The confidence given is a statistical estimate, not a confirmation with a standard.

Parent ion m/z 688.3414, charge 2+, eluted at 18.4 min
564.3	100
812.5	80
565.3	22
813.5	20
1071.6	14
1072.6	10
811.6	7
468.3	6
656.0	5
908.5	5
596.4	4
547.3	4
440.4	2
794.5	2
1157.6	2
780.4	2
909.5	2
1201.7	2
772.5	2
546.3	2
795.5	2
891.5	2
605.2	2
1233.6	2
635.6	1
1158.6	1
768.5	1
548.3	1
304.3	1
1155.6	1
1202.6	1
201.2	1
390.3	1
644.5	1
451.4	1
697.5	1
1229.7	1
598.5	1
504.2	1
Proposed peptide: [+304.2054]-YQTDPYER - 99%
Formula: C54[13C]7H90N15[15N]O20; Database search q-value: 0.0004; Neutral mass: 1374.668 Da; Order not fixed by the main ion series: T3-D4
Fragment annotation: y2 (304.3), a1 (440.4), b1 (468.3), y4-NH3 (547.3), y4-NH3 13C (548.3), y4 (564.3), y4 13C (565.3), b2 (596.4), y6 (780.4), b4-H2O (794.5), b4 (812.5), b4 13C (813.5), y7 (908.5), b5 (909.5), b7 (1201.7), b7 13C (1202.6)

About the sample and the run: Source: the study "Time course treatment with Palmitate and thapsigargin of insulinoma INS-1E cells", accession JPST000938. The sample was obtained from Rattus rattus. The digest was prepared with trypsin. Instrument used: LTQ Orbitrap Velos. Fragmentation used: CID. Fragment masses are of low resolution, good to about 0.5 m/z.